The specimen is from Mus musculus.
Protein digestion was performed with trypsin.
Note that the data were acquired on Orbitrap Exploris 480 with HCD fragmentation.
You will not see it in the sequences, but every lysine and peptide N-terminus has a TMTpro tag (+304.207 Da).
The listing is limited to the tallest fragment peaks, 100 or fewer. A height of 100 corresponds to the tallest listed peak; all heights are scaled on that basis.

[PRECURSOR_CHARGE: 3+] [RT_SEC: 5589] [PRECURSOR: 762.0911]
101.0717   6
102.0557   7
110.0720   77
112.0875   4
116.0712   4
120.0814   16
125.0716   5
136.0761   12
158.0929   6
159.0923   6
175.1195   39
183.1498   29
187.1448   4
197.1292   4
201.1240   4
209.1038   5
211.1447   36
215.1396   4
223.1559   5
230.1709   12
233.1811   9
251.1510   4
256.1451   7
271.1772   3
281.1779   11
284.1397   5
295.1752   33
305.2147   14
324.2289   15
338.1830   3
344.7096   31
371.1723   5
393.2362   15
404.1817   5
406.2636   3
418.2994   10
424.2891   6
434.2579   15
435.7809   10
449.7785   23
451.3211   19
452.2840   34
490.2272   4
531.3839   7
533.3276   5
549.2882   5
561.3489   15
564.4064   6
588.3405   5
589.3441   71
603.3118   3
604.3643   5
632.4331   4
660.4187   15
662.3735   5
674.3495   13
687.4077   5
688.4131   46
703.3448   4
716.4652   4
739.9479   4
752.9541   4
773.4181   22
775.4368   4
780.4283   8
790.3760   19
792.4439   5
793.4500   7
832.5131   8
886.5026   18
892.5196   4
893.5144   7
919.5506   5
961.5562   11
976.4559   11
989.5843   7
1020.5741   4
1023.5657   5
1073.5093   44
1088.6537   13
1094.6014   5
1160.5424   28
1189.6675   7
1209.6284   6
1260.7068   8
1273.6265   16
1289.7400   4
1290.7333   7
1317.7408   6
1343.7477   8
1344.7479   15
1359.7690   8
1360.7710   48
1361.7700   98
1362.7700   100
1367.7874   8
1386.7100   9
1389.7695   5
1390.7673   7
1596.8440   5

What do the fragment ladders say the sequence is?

Since the precursor at m/z 762.0911 has charge 3+, its neutral mass is 2283.251 Da.

y series, reading in from the C-terminus, initial value water plus a proton (19.018):
y1 175.1195: +156.1017 = R
y2 338.1830: +163.0635 = Y
y? 703.3448: +365.1618 = a gap (residues unknown)
y? 790.3760: +87.0312 = S
y? 976.4559: +186.0799 = W
y? 1073.5093: +97.0534 = P
y? 1160.5424: +87.0331 = S
y? 1273.6265: +113.0841 = L/I
y? 1386.7100: +113.0835 = L/I
y? 1596.8440: +210.1340 = a gap that fits L/I + P (order open)
Step from the last y ion to MH+: 687.41 = a gap (residues unknown)

b series | from N-terminus | start H+ (1.007):
b1 452.2840: +451.2767 = F with the terminal +304.21
b2 589.3441: +137.0601 = H
b3 688.4131: +99.0690 = V

Together the steps give FHV(210.1340 Da)LLSPWS(365.1618 Da)YR, with each open stretch written as its mass. Each L may be isoleucine.

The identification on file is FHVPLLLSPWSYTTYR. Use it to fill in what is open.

The gap of 210.1340 is PL, calculated 210.137.
The gap of 365.1618 is YTT, calculated 365.159.
Its calculated mass is 2283.238 Da, and the precursor gives 2283.251.

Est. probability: 99%
Fragment matches: 110.0720: imm H; 112.0875: imm R-NH3; 120.0814: imm F; 136.0761: imm Y; 158.0929: y1-NH3+; 159.0923: imm W; 175.1195: y1+; 183.1498: PL-CO internal; 197.1292: VP internal; 201.1240: LS internal; 211.1447: PL internal; 256.1451: PW-CO internal; 284.1397: PW internal; 295.1752: b2++; 305.2147: cleaved tag; 324.2289: PLL internal; 338.1830: y2+; 344.7096: b3++; 371.1723: SPW internal; 393.2362: b4++; 424.2891: a1+; 449.7785: b5++; 452.2840: b1+; 561.3489: a2+; 589.3441: b2+; 660.4187: a3+; 688.4131: b3+; 703.3448: y5+; 790.3760: y6+; 976.4559: y7+; 1073.5093: y8+; 1160.5424: y9+; 1273.6265: y10+; 1386.7100: y11+; 1596.8440: y13+